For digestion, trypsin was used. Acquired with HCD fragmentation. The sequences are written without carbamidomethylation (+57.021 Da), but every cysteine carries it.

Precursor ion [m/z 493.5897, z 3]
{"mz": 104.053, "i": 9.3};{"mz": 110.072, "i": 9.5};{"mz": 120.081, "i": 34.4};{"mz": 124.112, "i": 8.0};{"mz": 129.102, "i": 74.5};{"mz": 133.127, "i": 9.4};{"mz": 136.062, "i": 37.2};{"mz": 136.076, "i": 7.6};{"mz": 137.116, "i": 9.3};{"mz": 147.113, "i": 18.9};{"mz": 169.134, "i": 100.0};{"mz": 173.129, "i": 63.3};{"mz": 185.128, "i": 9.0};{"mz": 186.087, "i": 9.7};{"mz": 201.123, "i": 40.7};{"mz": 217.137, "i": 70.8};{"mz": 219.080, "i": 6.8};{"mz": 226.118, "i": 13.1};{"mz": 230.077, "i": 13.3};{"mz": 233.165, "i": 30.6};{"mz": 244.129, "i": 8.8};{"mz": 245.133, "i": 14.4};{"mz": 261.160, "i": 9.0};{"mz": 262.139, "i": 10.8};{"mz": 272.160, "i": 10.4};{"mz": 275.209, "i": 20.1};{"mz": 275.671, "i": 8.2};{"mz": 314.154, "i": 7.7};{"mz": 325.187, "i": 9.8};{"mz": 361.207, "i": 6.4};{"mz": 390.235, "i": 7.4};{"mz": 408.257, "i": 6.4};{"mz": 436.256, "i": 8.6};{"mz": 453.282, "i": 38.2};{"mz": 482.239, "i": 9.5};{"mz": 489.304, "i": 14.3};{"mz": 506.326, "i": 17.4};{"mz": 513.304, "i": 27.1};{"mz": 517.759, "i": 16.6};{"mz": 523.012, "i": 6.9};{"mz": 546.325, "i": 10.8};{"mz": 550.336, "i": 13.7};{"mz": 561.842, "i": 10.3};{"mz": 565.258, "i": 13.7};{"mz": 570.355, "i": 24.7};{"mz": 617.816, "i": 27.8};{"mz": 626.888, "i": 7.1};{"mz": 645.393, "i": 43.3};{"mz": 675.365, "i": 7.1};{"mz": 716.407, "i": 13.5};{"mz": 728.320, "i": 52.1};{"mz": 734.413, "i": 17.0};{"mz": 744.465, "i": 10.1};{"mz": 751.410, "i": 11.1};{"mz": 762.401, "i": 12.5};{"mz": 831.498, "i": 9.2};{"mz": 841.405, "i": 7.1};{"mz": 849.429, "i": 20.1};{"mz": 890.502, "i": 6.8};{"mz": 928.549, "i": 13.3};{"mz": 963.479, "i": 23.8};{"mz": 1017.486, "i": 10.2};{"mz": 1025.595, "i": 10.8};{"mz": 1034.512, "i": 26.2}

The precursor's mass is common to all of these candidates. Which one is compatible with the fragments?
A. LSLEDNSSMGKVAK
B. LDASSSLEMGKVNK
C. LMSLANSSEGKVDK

Choice C, LMSLANSSEGKVDK. Per candidate, the matched b and y ions number 2 for A, 2 for B and 14 for C.

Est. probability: 99%
Peaks accounted for:
m/z 104.053: imm(M)
m/z 129.102: y1-18
m/z 147.113: y1
m/z 217.137: a2
m/z 244.129: y2-18
m/z 245.133: b2
m/z 262.139: y2
m/z 272.160: SLA internal
m/z 314.154: b3-18
m/z 361.207: y3
m/z 482.239: y9^2
m/z 489.304: y4
m/z 517.759: y10^2
m/z 546.325: y5
m/z 617.816: y12^2
m/z 675.365: y6
m/z 762.401: y7
m/z 849.429: y8
m/z 963.479: y9
m/z 1017.486: y10-17
m/z 1034.512: y10